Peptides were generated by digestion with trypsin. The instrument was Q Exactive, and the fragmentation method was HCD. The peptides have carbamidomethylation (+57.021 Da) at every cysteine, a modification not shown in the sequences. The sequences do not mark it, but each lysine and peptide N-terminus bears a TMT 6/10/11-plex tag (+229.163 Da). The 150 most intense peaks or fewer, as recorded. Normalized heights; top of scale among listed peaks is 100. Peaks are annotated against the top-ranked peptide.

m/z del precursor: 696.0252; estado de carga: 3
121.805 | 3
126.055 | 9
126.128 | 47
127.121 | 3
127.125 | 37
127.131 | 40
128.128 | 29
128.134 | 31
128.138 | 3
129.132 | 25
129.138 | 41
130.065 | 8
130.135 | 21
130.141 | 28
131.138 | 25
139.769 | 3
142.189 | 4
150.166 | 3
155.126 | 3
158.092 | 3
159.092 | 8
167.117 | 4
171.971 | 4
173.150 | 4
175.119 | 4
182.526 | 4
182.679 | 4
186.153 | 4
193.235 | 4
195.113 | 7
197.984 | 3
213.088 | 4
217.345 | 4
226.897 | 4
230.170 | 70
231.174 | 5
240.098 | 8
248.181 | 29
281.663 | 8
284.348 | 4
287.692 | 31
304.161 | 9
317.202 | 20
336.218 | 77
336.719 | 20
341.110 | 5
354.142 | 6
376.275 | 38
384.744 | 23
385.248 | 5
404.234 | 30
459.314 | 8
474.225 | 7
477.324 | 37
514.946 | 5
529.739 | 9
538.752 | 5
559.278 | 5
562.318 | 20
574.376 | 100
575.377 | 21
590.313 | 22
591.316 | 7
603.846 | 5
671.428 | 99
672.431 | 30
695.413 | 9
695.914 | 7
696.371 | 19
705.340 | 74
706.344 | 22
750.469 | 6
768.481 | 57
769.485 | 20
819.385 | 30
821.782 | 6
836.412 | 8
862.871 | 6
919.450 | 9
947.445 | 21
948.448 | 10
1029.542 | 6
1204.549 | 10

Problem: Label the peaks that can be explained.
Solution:
- reporter, 126.128
- reporter, 127.121
- reporter, 127.125
- reporter, 127.131
- reporter, 128.128
- reporter, 128.134
- reporter, 128.138
- reporter, 129.132
- reporter, 129.138
- reporter, 130.135
- reporter, 130.141
- reporter, 131.138
- Imm-W, 159.092
- int(PP-CO), 167.117
- int(PP), 195.113
- whole tag, 230.170
- whole tag M+1, 231.174
- y3++, 287.692
- b1+, 317.202
- y4++, 336.218
- y4++ M+1, 336.719
- y1+, 376.275
- y5++, 384.744
- y5++ M+1, 385.248
- b2+, 404.234
- y2-H2O+, 459.314
- y2+, 477.324
- a3+, 562.318
- y3+, 574.376
- y3+ M+1, 575.377
- b3+, 590.313
- b3+ M+1, 591.316
- y4+, 671.428
- y4+ M+1, 672.431
- b4+, 705.340
- b4+ M+1, 706.344
- y5-H2O+, 750.469
- y5+, 768.481
- y5+ M+1, 769.485
- b5+, 819.385
- a6+, 919.450
- b6+, 947.445
- b6+ M+1, 948.448
- b8+, 1204.549

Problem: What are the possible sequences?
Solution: SSWDNQQENPPPTK
ID confidence: 99%
Could also be: none close

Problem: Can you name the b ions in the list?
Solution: b1, b2, b3, b4, b5, b6 and b8.